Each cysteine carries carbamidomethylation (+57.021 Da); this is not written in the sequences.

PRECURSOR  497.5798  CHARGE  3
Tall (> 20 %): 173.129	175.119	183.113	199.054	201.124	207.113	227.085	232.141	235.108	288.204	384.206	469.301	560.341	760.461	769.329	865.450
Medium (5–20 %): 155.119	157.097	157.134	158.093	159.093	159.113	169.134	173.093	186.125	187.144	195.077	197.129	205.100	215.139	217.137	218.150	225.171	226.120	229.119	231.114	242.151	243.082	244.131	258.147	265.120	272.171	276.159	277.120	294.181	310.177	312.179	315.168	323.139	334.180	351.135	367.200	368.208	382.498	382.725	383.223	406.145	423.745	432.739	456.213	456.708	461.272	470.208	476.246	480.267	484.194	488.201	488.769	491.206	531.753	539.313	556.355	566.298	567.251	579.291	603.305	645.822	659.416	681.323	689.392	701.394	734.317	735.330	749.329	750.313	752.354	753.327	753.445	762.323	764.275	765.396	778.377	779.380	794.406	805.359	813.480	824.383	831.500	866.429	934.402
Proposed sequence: SLLDKEAAEEEEK (0.98)
Molecular formula: C62H103N15O27; Calculated monoisotopic mass: 1489.7148 Da; Precursor mass error: +1.9 ppm; From protein: Metal transporter CNNM4 (A0A8R1WHP0); Position in protein: 872-884; Species: Bombyx mori; Residues the ladder does not order: S1-L2, L3-D4, A8-E11, E12-K13
Assigned peaks: a(2) 173.13, b(2) 201.12, b(2)-18 183.11, y(5)-18^2 323.14, y(7) 805.36, y(8) 934.40, y(6) 734.32, y(9)^2 531.75, y(2)-18 258.15, y(2) 276.16

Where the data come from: Biological source: Bombyx mori. Proteolysis was carried out with trypsin. The peptide ions were fragmented by HCD; the mass spectrometer was Orbitrap Exploris 480.